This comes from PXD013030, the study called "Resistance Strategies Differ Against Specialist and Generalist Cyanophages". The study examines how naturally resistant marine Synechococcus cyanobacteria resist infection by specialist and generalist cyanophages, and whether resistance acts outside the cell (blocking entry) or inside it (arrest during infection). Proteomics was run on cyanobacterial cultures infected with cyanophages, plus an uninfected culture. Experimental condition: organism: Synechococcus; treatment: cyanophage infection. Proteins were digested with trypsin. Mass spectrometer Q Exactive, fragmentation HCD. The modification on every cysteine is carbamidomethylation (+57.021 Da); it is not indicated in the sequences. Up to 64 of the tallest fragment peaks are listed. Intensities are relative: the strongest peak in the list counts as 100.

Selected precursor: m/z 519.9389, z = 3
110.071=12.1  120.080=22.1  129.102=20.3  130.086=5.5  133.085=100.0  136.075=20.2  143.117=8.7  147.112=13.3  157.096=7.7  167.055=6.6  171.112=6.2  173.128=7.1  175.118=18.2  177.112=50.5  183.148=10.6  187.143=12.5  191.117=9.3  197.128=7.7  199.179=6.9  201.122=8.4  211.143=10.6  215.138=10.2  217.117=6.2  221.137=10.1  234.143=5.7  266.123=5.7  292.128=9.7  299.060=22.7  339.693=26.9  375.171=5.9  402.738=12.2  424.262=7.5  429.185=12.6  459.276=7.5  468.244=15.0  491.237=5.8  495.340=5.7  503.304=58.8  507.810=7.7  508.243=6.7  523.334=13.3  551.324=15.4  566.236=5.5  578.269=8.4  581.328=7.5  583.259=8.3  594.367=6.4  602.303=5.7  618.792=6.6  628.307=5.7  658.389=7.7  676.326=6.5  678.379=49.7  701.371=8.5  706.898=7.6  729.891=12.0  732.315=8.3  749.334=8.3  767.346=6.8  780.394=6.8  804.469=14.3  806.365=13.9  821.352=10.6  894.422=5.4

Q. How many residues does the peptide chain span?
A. 14 amino acid residues.

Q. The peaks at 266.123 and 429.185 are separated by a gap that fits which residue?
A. The gap amounts to 163.062; the matching residue is tyrosine (Y) at residue mass 163.063.

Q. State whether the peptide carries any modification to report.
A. Negative.

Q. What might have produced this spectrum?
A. QHYPGPSLPIYASK
How sure: high
Other contenders: none close

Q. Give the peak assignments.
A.
y1	147.112
y2	234.143
y4	468.244
y5	581.328
y6	678.379
y6++	339.693
b2	266.123
b3	429.185
b5	583.259
b7	767.346
y1-H2O	129.102
y1-NH3	130.086
y2-NH3	217.117
b5-NH3	566.236
b7-H2O	749.334
b7-H2O++	375.171
immonium H	110.071
immonium Y	136.075